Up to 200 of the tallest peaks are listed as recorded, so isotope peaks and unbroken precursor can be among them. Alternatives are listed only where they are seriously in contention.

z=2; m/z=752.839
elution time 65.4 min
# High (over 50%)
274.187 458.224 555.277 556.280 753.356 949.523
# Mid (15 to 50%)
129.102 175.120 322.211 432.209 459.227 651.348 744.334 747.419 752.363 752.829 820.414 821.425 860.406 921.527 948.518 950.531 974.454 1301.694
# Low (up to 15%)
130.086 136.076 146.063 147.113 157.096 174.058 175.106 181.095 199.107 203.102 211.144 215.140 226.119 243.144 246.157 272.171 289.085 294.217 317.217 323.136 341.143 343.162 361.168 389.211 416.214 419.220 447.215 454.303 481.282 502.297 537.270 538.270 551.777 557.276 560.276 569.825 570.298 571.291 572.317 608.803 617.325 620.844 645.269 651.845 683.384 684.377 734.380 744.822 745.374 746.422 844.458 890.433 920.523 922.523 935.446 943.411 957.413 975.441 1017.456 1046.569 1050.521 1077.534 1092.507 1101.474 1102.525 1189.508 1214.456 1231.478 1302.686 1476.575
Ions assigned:
y1: 175.120
y2: 274.187
y3: 389.211
y4: 502.297
y5: 617.325
y6: 745.374
y7: 860.406
y8: 974.454
y9++: 551.777
y10++: 608.803
b1: 174.058
b2: 289.085
b5: 645.269
b10: 1231.478
y8-NH3: 957.413
b10-NH3: 1214.456
a1: 146.063
precursor-NH3++: 744.334
Best candidate: [Acetyl]-MDNKNDQDIDVR
Confidence: firm, 99%
Mods: acetylation on the N-terminus; Monoisotopic mass: 1503.6624 Da; Observed mass: 1503.663 Da; Order taken from the database: none

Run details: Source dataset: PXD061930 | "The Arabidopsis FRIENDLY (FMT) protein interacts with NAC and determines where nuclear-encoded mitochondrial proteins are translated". Sample species: Arabidopsis thaliana. The study asks which proteins are near the Arabidopsis FRIENDLY (FMT) protein during translation, using TurboID proximity labelling. Seedlings expressing Turbo-FMT or the Turbo-YFP control were labelled with biotin, with or without prior cycloheximide to block translation. Biotinylated proteins were purified and identified by LC-MS/MS. Sample conditions: material: seedlings; time: 8 days growth, 6 h biotin labelling; medium: liquid medium; extract: streptavidin-purified biotinylated proteins, on-bead trypsin digest. The proteins underwent trypsin digestion. Tandem mass spectra were obtained on Q Exactive Plus.